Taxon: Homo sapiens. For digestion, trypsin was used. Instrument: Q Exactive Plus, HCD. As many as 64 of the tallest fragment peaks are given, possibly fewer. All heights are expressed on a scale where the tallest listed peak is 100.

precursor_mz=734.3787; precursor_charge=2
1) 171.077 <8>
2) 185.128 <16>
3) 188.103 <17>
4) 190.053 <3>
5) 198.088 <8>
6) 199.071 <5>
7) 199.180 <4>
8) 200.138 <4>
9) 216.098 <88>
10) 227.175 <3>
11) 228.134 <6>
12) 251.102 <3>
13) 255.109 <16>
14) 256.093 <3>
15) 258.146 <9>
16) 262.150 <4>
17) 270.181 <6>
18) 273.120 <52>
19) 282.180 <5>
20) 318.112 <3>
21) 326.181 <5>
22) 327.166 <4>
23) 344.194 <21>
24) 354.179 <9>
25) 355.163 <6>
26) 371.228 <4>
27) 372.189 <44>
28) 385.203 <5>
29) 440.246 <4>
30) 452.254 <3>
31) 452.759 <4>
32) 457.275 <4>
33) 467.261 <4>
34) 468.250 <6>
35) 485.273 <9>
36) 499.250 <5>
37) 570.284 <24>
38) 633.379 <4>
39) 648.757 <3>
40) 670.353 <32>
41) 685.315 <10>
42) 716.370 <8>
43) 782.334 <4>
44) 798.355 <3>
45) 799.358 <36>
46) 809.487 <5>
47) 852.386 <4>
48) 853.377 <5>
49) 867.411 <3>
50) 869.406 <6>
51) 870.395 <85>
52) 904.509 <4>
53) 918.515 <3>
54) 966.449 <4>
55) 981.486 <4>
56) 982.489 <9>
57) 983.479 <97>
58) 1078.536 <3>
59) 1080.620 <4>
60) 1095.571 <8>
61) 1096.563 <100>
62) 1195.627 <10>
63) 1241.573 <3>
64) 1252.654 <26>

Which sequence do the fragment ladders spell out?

Charge 2+ and m/z 734.3787 put the neutral mass of the precursor at 1466.743 Da.

For the y series, read from the C-terminus and start from water plus a proton (19.018):
y1 185.128: +166.110 = R(+10.01)
y3 385.203: +200.075 = a gap that fits A + E, or C + P (order open)
y4 499.250: +114.047 = N
y5 570.284: +71.034 = A
y6 685.315: +115.031 = D
y7 799.358: +114.043 = N
y8 870.395: +71.037 = A
y9 983.479: +113.084 = L/I
y10 1096.563: +113.084 = L/I
y11 1195.627: +99.064 = V
y12 1252.654: +57.027 = G
Intact peptide (MH+) less the final y ion: 215.10 = a gap that fits N + T, or Q + S (order open)

b ions in order from the N-terminus, measured from a proton (1.007):
b2 216.098: +215.091 = a gap that fits N + T, or Q + S (order open)
b3 273.120: +57.022 = G
b4 372.189: +99.069 = V
b5 485.273: +113.084 = L/I

That gives [215.091]GVLLANDAN[200.075]R[Label:13C(6)15N(4)]; these steps do not settle the rest. I and L are not distinguished.

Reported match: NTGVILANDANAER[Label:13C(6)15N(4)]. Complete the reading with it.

- NT: calculated 215.091, observed 215.091
- AE: calculated 200.080, observed 200.075
The whole peptide comes to 1466.735 Da, against 1466.743 measured.

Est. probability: 0.99
Marked peaks: y1 +R[Label:13C(6)15N(4)] at 185.128 | y3 +AE at 385.203 | y4 +N at 499.250 | y5 +A at 570.284 | y6 +D at 685.315 | y7 +N at 799.358 | y8 +A at 870.395 | y9 +L at 983.479 | y10 +I at 1096.563 | y11 +V at 1195.627 | y12 +G at 1252.654 | b2 +NT at 216.098 | b3 +G at 273.120 | b4 +V at 372.189 | b5 +I at 485.273 | y7-NH3 at 782.334 | y8-H2O at 852.386 | y8-NH3 at 853.377 | y9-NH3 at 966.449 | b2-H2O at 198.088 | b2-NH3 at 199.071 | b3-H2O at 255.109 | b3-NH3 at 256.093 | b4-H2O at 354.179 | b4-NH3 at 355.163 | b5-H2O at 467.261 | b5-NH3 at 468.250 | a2 at 188.103 | a4 at 344.194 | a5 at 457.275 | internal-IL-CO at 199.180 | internal-IL at 227.175 | internal-TGV at 258.146 | internal-GVI at 270.181 | internal-TGVI at 371.228